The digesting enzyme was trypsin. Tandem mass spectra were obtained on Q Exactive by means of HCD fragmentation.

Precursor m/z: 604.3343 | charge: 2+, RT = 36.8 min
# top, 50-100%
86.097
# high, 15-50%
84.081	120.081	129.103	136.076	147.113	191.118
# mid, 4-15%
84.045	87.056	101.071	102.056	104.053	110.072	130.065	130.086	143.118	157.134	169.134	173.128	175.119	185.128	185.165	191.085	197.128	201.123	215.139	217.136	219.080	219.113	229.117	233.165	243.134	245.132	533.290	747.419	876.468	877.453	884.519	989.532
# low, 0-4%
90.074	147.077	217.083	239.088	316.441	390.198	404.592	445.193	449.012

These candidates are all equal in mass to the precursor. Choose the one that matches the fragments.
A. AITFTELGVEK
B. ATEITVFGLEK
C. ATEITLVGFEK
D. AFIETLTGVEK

D - AFIETLTGVEK. The number of matched b and y ions is 2 for A, 1 for B, 1 for C and 6 for D.

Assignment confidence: 98%
Ion assignments: 147.113 y1; 533.290 y5; 747.419 y7; 876.468 y8; 989.532 y9; 219.113 b2; 129.103 y1-H2O; 130.086 y1-NH3; 191.118 a2; 197.128 internal-TL-H2O; 201.123 internal-VE-CO; 215.139 internal-TL; 229.117 internal-VE; 243.134 internal-IE; 390.198 internal-FIE; 84.045 imm E-H2O; 84.081 imm K-NH3; 86.097 imm L/I; 102.056 imm E; 120.081 imm F